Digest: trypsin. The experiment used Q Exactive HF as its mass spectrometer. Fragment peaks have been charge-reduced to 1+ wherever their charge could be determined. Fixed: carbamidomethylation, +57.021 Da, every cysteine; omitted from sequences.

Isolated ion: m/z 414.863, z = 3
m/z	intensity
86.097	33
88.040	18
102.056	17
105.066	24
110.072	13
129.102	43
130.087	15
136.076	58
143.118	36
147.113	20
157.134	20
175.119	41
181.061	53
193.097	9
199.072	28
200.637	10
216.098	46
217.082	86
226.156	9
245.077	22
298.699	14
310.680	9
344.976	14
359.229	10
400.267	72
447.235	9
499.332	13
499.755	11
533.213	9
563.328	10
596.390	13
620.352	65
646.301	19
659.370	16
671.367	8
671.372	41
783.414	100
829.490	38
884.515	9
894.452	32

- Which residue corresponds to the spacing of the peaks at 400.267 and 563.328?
  The separation is 163.061, consistent with tyrosine (Y) at residue mass 163.063.

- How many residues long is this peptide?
  10 residues in total.

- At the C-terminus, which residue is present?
  Arginine, i.e. R.

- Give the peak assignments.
  y1: 175.119
y3: 400.267
y3++: 200.637
y4: 563.328
y5: 620.352
y5++: 310.680
y6: 783.414
y8++: 499.755
b2: 245.077
y7-NH3: 894.452
a1: 88.040
a2: 217.082
internal-SQ: 216.098
internal-PK: 226.156
Imm-E: 102.056
Imm-Y: 136.076

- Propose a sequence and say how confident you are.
  DESQYGYPKR (0.99)

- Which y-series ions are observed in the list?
  y1, y3, y4, y5, y6 and y8.

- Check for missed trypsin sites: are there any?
  missed=1; after K9.